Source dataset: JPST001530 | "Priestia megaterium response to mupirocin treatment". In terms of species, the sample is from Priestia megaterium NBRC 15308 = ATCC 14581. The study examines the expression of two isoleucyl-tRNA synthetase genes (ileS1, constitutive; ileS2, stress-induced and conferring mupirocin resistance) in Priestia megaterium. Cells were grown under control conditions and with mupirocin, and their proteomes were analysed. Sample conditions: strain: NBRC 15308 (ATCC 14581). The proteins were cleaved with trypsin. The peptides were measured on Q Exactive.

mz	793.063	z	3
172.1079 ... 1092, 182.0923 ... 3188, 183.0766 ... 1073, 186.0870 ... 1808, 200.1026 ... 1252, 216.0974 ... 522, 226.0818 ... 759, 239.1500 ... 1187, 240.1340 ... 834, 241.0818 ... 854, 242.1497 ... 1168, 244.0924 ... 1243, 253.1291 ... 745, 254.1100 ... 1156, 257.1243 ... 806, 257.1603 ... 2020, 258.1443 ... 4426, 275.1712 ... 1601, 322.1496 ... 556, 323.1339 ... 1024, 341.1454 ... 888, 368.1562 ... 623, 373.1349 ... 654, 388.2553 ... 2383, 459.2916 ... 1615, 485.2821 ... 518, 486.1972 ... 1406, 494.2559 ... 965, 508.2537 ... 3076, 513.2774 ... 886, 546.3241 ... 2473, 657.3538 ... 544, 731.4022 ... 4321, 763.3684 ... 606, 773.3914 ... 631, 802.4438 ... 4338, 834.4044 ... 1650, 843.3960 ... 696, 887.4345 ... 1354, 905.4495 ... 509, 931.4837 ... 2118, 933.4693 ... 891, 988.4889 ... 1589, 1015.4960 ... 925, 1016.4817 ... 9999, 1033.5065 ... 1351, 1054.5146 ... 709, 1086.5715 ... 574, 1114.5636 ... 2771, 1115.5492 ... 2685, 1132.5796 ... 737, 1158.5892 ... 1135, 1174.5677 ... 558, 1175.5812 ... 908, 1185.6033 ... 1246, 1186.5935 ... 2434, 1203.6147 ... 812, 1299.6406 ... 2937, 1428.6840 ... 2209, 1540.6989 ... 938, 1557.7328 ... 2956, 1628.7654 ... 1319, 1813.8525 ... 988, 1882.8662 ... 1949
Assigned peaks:
y2 +QK 275.1712
y3 +L 388.2553
y4 +A 459.2916
y5 +S 546.3241
y7 +GQ 731.4022
y8 +A 802.4438
y9 +E 931.4837
y11 +NE 1174.5677
b2 +QA 200.1026
b9 1033.5065
b10 +V 1132.5796
b11 +A 1203.6147
y2-H2O 257.1603
y2-NH3 258.1443
y6-NH3 657.3538
b2-H2O 182.0923
b2-NH3 183.0766
b3-H2O 253.1291
b3-NH3 254.1100
b4-NH3 341.1454
b7-NH3 773.3914
b8-NH3 887.4345
b9-H2O 1015.4960
b9-NH3 1016.4817
b9-H2O++ 508.2537
b10-H2O 1114.5636
b10-NH3 1115.5492
b11-H2O 1185.6033
b11-NH3 1186.5935
b12-H2O 1299.6406
b13-H2O 1428.6840
b14-H2O 1557.7328
b15-H2O 1628.7654
b16-H2O++ 843.3960
b17-H2O 1813.8525
a2 172.1079
internal-AN 186.0870
internal-QS 216.0974
internal-NE-H2O 226.0818
internal-LQ 242.1497
internal-NE 244.0924
internal-AGQ 257.1243
internal-NEE 373.1349
internal-IRNE 513.2774
Putative peptide: QAASYIRNEVANEEAGQSALQK, 0.99
Modified residues: none
Formula: C99H161N31O37
Calculated monoisotopic mass: 2376.1670 Da
Matched intensity: 81%
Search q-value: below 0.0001
Protein match: Large ribosomal subunit protein bL17 (rplQ, A0A0B6APS0)
Location: 61-82
Taxon: Priestia megaterium